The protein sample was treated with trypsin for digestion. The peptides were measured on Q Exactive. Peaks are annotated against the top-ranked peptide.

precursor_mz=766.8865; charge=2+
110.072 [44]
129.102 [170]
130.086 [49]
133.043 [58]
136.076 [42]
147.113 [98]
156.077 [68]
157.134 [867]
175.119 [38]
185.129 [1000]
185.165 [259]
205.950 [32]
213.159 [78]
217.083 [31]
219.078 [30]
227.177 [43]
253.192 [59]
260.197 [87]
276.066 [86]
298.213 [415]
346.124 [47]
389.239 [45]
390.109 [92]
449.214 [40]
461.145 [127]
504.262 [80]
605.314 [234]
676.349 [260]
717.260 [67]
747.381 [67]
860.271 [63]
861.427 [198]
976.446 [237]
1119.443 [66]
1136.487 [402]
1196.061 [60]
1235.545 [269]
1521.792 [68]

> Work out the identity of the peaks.
129.10: y1-H2O+, 130.09: y1-NH3+, 133.04: immonium C(cam), 147.11: y1+, 157.13: a2+, 185.13: b2+, 185.17: int(IV-CO), 213.16: int(IV), 217.08: int(TD), 260.20: y2+, 276.07: int(C(+57.02)D), 298.21: b3+, 346.12: int(TDE), 389.24: y3+, 390.11: int(C(+57.02)DN), 461.15: int(C(+57.02)DNA), 504.26: y4+, 605.31: y5+, 676.35: y6+, 747.38: y7+, 861.43: y8+, 976.45: y9+, 1119.44: y10-NH3+, 1136.49: y10+, 1235.55: y11+

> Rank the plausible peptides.
AIIVC(+57.02)DNAATDELK
Confidence: 0.99
Next best: nothing close